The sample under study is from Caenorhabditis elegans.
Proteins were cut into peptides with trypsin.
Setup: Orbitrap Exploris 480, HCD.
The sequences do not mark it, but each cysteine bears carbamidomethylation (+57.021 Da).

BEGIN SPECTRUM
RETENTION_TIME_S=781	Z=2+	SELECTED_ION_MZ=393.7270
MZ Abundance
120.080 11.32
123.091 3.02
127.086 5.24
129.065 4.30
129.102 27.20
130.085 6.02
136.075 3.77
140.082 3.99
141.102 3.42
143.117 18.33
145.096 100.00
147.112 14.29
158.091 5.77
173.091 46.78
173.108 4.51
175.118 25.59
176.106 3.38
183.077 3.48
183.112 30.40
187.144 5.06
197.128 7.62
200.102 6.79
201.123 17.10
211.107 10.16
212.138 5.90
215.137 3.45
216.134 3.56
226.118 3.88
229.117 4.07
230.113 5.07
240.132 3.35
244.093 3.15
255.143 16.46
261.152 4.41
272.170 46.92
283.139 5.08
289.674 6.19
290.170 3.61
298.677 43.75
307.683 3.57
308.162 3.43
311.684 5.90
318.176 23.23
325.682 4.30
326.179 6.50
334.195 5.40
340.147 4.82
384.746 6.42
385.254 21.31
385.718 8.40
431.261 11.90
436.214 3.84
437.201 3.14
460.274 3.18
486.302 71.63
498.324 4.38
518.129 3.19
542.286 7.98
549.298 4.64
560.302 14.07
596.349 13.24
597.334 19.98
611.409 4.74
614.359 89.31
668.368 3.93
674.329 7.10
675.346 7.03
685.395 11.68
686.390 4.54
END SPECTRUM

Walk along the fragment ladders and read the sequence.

Since the precursor at m/z 393.7270 has charge 2+, its neutral mass is 785.439 Da.

y series, reading in from the C-terminus, initial value water plus a proton (19.018):
y1 175.118: +156.100 = R
y2 272.170: +97.052 = P
y3 385.254: +113.084 = L/I
y4 486.302: +101.048 = T
y5 614.359: +128.057 = Q
y6 685.395: +71.036 = A
Interval from the last y ion to the full peptide (MH+): 101.05 = T

The matching peptide is TAQTLPR; 785.440 Da is its calculated mass. The mass differences alone cannot distinguish L from I.

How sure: 99%
Peak identities:
- y1, 175.118
- y2, 272.170
- y3, 385.254
- y4, 486.302
- y5, 614.359
- y5^2+, 307.683
- y6, 685.395
- b2, 173.091
- y1-NH3, 158.091
- y2-NH3, 255.143
- y5-H2O, 596.349
- y5-NH3, 597.334
- y5-H2O^2+, 298.677
- y6-NH3, 668.368
- y6-H2O^2+, 334.195
- b3-H2O, 283.139
- a2, 145.096
- internal-TL-CO, 187.144
- internal-TL-H2O, 197.128
- internal-AQ, 200.102
- internal-TL, 215.137
- internal-QT, 230.113